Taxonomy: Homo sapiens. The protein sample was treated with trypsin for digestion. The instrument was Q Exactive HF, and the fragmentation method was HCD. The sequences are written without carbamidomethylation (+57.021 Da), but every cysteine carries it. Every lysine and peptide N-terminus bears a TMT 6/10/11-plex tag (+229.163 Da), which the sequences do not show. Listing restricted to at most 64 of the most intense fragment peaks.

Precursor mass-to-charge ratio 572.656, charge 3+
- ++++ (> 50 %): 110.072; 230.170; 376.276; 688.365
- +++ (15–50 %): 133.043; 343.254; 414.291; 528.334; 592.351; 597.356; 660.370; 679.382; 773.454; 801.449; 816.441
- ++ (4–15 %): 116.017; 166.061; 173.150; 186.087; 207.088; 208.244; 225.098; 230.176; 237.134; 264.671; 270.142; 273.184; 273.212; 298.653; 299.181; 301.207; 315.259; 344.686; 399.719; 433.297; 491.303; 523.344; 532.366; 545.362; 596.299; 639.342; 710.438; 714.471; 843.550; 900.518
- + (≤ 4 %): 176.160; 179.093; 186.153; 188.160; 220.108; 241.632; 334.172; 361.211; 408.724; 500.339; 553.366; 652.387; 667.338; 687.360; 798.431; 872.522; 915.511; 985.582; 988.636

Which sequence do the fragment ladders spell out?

Given a precursor m/z of 572.656 and a charge of 3+, the neutral mass equals 1714.946 Da.

y series, reading in from the C-terminus, initial value water plus a proton (19.018):
y1 376.276: +357.258 = K(+229.16)
y2 491.303: +115.027 = D
y3 592.351: +101.048 = T
y4 679.382: +87.031 = S
y5 816.441: +137.059 = H
y6 915.511: +99.070 = V
Between the last y ion and the whole peptide (MH+): 800.44 = an unassigned stretch

b series, read from the N-terminus, beginning at a proton (1.007):
b1 343.254: +342.247 = L/I with the terminal +229.16
b2 414.291: +71.037 = A
b3 528.334: +114.043 = N
b4 688.365: +160.031 = C(+57.02)
b5 801.449: +113.084 = L/I
b6 900.518: +99.069 = V

Peptide: IANCIVHSTDK | calculated mass: 1714.944 Da. The masses do not tell L from I, so that choice is not read from the ladders.

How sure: secure
Fragment matches: 110.072 (immonium H); 230.170 (intact tag); 688.365 (b4); 376.276 (y1); 528.334 (b3); 679.382 (y4); 660.370 (a4); 801.449 (b5); 414.291 (b2); 343.254 (b1); 592.351 (y3); 133.043 (immonium C(cam)); 773.454 (a5); 816.441 (y5); 900.518 (b6); 315.259 (a1); 491.303 (y2); 225.098 (internal HS); 237.134 (internal VH); 399.719 (y5-H2O(2+)); 207.088 (internal HS-H2O); 186.087 (internal AN); 687.360 (y10(2+)); 500.339 (a3); 915.511 (y6); 798.431 (y5-H2O); 408.724 (y5(2+)); 872.522 (a6)